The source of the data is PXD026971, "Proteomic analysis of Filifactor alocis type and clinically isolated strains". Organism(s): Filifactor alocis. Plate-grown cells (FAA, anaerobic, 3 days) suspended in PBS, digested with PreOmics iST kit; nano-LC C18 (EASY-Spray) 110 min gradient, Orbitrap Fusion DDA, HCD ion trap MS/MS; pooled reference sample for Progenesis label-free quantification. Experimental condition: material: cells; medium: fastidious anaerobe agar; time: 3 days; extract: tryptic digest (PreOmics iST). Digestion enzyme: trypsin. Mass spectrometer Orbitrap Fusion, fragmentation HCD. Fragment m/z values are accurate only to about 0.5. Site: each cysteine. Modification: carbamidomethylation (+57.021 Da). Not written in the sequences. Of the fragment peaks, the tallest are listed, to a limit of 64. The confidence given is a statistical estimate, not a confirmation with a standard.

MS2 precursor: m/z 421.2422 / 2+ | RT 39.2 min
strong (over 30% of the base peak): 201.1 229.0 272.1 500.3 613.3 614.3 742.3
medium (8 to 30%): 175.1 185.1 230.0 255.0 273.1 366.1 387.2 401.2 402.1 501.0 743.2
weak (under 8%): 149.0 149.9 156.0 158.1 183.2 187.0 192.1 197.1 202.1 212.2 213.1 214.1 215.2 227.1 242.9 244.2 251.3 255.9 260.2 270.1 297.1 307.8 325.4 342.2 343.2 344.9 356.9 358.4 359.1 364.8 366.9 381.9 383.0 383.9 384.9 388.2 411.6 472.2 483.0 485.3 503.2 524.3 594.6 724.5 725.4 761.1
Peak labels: 175.1 (y1 +R); 272.1 (y2 +P); 401.2 (y3 +E); 500.3 (y4 +V); 613.3 (y5 +I); 742.3 (y6 +E); 229.0 (b2 +VE); 342.2 (b3 +I); 158.1 (y1-NH3); 255.0 (y2-NH3); 724.5 (y6-H2O); 201.1 (a2); 614.3 (y5 13C); 743.2 (y6 13C)
Peptide: VEIVEPR
Reliability: very strong, 99%
Modifications: none
Elemental formula: C37H64N10O12
Calculated monoisotopic mass: 840.4705 Da
Intensity explained: 71%
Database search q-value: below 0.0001
Protein match: Type III pantothenate kinase (coaX, D6GRD9)
Position in protein: 171-177
Protein's organism: Filifactor alocis
Order not fixed by the main ion series: none